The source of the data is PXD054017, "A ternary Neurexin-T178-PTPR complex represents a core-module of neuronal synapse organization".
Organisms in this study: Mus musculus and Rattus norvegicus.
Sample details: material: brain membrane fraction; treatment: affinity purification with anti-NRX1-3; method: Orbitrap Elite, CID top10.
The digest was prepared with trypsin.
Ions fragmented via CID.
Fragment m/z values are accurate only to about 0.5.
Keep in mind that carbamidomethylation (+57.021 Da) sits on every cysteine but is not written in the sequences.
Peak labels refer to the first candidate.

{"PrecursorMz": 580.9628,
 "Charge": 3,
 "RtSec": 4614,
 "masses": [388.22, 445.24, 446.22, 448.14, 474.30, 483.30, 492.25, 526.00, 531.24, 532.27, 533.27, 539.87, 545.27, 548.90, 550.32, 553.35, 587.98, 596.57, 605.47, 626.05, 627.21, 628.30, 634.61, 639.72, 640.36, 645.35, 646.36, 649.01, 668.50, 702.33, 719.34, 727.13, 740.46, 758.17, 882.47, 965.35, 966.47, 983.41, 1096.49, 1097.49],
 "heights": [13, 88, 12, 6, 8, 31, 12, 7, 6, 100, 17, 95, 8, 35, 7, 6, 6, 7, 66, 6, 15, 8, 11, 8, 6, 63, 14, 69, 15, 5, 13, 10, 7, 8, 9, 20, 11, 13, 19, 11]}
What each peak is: {"388.22": "y3 +VNR", "445.24": "y4 +G", "532.27": "y5 +S", "645.35": "y6 +L", "448.14": "b3 +M(+15.99)NW", "719.34": "b6 +TGL", "882.47": "b7 +Y", "983.41": "b8 +T", "492.25": "b8^2", "1096.49": "b9 +L", "548.90": "b9^2", "605.47": "b10^2 +L", "649.01": "b11^2 +S", "727.13": "b13^2 +GV", "587.98": "y11-H2O^2", "531.24": "b4-H2O", "702.33": "b6-NH3", "965.35": "b8-H2O", "483.30": "b8-H2O^2", "539.87": "b9-H2O^2", "639.72": "b11-H2O^2", "668.50": "b12-H2O^2", "446.22": "y4 M+1", "533.27": "y5 M+1", "646.36": "y6 M+1", "966.47": "b8-H2O M+1", "1097.49": "b9 M+1"}
Top candidate: M(+15.99)NWTGLYTLLSGVNR (firm, 99%)
Chemical formula: C77H121N21O23S | Calculated mass: 1739.8665 Da | Precursor mass error: +0.0 ppm | Intensity explained: 88% | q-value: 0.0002 | Residues whose order the peaks leave open: M1-W3, T4-L6, N14-R15